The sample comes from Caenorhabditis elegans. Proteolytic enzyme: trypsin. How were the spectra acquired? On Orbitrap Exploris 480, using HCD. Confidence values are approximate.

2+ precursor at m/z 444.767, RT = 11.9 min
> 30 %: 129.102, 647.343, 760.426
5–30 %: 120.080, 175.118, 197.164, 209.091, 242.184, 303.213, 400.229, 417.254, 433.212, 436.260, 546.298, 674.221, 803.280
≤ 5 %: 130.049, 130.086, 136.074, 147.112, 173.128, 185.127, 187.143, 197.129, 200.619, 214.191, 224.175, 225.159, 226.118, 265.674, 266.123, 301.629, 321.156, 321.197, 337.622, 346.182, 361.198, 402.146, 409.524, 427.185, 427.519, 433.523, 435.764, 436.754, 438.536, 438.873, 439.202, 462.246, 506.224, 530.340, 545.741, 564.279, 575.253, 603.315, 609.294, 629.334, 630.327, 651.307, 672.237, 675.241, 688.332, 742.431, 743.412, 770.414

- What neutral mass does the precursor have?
  (m/z − 1.00728) × 2 = 887.519 Da.

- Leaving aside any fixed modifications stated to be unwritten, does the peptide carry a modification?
  No, none to report.

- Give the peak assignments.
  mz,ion
175.118,y1
214.191,a2
224.175,b2-H2O
225.159,b2-NH3
242.184,b2
346.182,y3
433.212,y4
435.764,parent-H2O²⁺
546.298,y5
629.334,y6-H2O
647.343,y6
760.426,y7

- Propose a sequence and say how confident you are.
  KITLSGNR
Reliability: 99%

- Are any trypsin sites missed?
  1 altogether: after K1.

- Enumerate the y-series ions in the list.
  y1, y3, y4, y5, y6 and y7.

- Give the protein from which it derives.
  Acidic leucine-rich nuclear phosphoprotein 32-related protein 2 (T19H12.2, O01615), residues 90 to 97.